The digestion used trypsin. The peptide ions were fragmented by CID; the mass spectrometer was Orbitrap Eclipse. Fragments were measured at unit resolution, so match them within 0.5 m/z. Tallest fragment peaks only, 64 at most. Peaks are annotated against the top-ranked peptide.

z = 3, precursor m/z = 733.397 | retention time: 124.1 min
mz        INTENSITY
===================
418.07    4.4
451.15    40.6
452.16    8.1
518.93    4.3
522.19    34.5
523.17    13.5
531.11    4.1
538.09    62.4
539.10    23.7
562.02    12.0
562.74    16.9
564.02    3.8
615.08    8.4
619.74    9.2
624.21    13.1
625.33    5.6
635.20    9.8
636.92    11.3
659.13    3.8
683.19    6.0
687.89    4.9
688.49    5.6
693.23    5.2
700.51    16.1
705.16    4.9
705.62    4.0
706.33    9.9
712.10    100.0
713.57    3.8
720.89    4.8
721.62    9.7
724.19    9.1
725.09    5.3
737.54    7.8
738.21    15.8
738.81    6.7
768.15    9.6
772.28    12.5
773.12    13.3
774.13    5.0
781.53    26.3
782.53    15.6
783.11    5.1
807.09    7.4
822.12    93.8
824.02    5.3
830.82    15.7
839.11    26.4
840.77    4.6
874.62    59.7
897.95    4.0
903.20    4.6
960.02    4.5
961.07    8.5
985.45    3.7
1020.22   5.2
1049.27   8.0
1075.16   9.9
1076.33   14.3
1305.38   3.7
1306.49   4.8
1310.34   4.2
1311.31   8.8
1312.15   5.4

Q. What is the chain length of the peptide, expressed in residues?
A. Its length is 14 residues.

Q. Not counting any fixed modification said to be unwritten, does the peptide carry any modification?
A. Yes. Modification entry: a TMTpro tag on the N-terminus, oxidation on M10 and a TMTpro tag on K14.

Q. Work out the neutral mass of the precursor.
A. Result 2197.169 Da; calc: (m/z − 1.00728) × 3.

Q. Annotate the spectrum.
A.
  451.15 y1
  452.16 y1 isotope
  522.19 y2
  523.17 y2 isotope
  538.09 b7^2+
  562.74 y7^2+
  619.74 y8^2+
  635.20 y3
  713.57 b10^2+
  772.28 y4
  773.12 b11-H2O^2+
  839.11 b12^2+
  840.77 y12^2+
  874.62 b13^2+
  897.95 y13^2+

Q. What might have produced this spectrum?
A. [TMTpro]-VDVQVDDGFM[Oxidation]HIAK[TMTpro] (high)

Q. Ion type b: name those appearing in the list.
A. b7, b10, b12 and b13.

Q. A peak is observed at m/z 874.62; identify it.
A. m/z: 874.62 | Ion: b13^2+ | Description: the first 13 residues (VDVQVDDGFMHIA), charge 2+

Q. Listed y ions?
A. y1, y2, y3, y4, y7, y8, y12 and y13.